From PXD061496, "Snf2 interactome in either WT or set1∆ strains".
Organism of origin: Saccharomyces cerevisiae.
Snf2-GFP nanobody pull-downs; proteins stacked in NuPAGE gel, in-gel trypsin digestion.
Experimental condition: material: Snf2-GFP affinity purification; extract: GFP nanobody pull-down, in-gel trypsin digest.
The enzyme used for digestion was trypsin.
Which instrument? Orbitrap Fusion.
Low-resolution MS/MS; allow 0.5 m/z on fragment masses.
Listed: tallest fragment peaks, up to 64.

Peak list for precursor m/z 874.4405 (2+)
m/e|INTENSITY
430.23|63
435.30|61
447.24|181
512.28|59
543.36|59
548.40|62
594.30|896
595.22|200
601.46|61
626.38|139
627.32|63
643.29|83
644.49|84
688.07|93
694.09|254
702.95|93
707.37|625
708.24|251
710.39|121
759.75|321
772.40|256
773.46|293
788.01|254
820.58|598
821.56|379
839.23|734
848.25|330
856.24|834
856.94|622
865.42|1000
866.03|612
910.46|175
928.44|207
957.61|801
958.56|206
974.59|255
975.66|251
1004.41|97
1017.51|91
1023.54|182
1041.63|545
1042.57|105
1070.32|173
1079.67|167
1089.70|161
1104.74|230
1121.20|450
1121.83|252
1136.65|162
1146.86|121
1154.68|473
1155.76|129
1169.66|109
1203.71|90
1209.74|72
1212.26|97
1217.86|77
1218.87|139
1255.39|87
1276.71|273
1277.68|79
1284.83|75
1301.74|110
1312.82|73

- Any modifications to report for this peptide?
  Yes. To be listed: carbamidomethylation on D5.

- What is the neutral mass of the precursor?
  Neutral mass = 2 × (m/z − 1.00728) = 1746.866 Da.

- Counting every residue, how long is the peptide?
  14 amino acid residues.

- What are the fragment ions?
  447.24	y4
594.30	y5 +F
707.37	y6 +I
820.58	y7 +L
957.61	y8 +H
1104.74	y9 +F
1276.71	y10 +D(cam)
702.95	y11++ +Q
759.75	y12++ +L
644.49	b5
928.44	b7 +FH
1041.63	b8 +L
1154.68	b9 +I
1301.74	b10 +F
430.23	y4-NH3
626.38	b5-H2O
773.46	b6-H2O
910.46	b7-H2O
1023.54	b8-H2O
1136.65	b9-H2O
1284.83	b10-NH3
865.42	precursor-H2O++
595.22	y5 isotope
708.24	y6 isotope
821.56	y7 isotope
958.56	y8 isotope
1042.57	b8 isotope
1155.76	b9 isotope
1277.68	y10 isotope

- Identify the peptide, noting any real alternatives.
  #1 ETLQD(cam)FHLIFSNAR, probability 90%

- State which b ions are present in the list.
  b5, b7, b8, b9 and b10.